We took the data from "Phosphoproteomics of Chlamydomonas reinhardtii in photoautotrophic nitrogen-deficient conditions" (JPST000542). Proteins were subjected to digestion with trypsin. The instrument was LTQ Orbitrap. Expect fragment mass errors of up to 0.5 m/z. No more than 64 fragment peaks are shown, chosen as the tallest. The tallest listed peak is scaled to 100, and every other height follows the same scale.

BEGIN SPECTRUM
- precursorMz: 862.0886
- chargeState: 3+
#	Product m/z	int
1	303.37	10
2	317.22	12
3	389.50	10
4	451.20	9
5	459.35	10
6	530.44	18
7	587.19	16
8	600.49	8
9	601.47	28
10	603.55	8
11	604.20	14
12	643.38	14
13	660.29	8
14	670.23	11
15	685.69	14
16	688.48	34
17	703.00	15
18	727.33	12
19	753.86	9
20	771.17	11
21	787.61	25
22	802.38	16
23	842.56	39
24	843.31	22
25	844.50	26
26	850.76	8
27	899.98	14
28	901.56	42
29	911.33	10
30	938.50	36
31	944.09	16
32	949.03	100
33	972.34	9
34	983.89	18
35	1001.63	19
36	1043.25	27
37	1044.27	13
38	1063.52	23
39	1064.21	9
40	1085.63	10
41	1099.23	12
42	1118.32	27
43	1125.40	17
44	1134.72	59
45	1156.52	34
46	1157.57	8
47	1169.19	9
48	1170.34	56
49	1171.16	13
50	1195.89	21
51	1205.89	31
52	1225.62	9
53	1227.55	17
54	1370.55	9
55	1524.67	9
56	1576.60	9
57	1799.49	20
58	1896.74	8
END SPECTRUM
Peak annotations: {"317.22": "y3+", "451.20": "b9++ or y11++", "459.35": "y5+", "530.44": "y6+", "601.47": "y7+", "604.20": "b6-H3PO4+", "685.69": "b15++", "688.48": "y8+", "787.61": "y9+", "802.38": "a8+", "842.56": "y21++ or b19++", "844.50": "y10+", "850.76": "b21-H3PO4++", "901.56": "y11+", "949.03": "b22++", "972.34": "b10+ or y12+", "1063.52": "b25++", "1085.63": "b27-H3PO4++", "1099.23": "b26++", "1134.72": "b27++", "1156.52": "b12+", "1157.57": "b12+ M+1", "1170.34": "b28++", "1205.89": "b29++", "1227.55": "b13+"}
Matches:
#1 TNS(+79.97)TFAGAAAAIAAATAAAGGVSAAAAAAR - low
#2 TNST(+79.97)FAGAAAAIAAATAAAGGVSAAAAAAR - very low
#3 T(+79.97)NSTFAGAAAAIAAATAAAGGVSAAAAAAR - very low
The site of the modification is ambiguous.
Measured neutral mass: 2583.244 Da